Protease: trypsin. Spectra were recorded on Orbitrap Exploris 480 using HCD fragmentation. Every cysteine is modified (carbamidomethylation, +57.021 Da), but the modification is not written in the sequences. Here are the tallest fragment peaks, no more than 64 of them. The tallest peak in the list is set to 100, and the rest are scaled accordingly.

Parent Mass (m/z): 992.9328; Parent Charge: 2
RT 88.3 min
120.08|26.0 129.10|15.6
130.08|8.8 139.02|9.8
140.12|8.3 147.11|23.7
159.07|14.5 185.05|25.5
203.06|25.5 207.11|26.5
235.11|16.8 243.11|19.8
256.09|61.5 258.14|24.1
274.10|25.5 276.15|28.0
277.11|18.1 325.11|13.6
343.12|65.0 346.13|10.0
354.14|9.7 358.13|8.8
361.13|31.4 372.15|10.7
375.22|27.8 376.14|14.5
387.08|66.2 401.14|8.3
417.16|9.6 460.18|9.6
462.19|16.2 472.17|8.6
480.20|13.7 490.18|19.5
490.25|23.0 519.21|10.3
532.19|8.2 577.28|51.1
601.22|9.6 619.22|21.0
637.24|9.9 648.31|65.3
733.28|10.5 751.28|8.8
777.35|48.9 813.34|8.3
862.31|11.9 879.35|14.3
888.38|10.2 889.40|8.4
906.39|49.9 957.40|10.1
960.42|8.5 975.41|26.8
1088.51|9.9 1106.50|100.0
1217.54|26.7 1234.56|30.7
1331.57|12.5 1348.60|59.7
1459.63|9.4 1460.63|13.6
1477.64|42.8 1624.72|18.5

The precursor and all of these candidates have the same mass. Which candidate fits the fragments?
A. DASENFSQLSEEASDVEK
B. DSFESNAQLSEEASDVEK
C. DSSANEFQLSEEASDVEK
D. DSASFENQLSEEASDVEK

DSASFENQLSEEASDVEK, labeled D. Matched ions (b and y): 13 for A, 13 for B, 15 for C and 19 for D.

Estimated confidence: 0.99
Fragment matches:
  120.08 imm(F)
  129.10 y(1)-H2O
  130.08 y(1)-NH3
  147.11 y(1)
  159.07 SA internal
  185.05 b(2)-H2O
  203.06 b(2)
  207.11 SF-CO internal
  235.11 SF internal
  243.11 NQ internal
  256.09 b(3)-H2O
  258.14 y(2)-H2O
  274.10 b(3)
  276.15 y(2)
  277.11 FE internal
  343.12 b(4)-H2O
  354.14 ENQ-H2O internal
  361.13 b(4)
  372.15 ENQ internal
  375.22 y(3)
  417.16 SEEA internal
  490.18 b(5)-H2O
  490.25 y(4)
  519.21 FENQ internal
  577.28 y(5)
  619.22 b(6)-H2O
  637.24 b(6)
  648.31 y(6)
  751.28 b(7)
  777.35 y(7)
  862.31 b(8)-NH3
  879.35 b(8)
  888.38 y(8)-H2O
  906.39 y(8)
  1106.50 y(10)
  1217.54 y(11)-NH3
  1234.56 y(11)
  1331.57 y(12)-NH3
  1348.60 y(12)
  1459.63 y(13)-H2O
  1460.63 y(13)-NH3
  1477.64 y(13)
  1624.72 y(14)